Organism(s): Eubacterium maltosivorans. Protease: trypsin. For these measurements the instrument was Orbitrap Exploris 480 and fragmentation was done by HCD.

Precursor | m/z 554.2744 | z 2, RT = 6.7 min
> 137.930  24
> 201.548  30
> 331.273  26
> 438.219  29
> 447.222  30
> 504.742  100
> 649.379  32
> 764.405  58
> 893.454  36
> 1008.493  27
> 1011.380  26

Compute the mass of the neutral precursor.
1106.534 Da, found by subtracting 1.00728 from the m/z and multiplying the difference by 2.

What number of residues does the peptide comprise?
9 residues.

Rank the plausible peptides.
VDEDAKQFR
Match confidence: 99%

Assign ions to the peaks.
438.219: y7-H2O++ | 447.222: y7++ | 504.742: y8++ | 649.379: y5 | 764.405: y6 | 893.454: y7 | 1008.493: y8

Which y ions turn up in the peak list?
y5, y6, y7 and y8.

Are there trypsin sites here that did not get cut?
The peptide has 1, after K6.

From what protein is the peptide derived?
Pyruvate, phosphate dikinase (CPZ25_001755, A0A4V1GLK3), residues 475 to 483.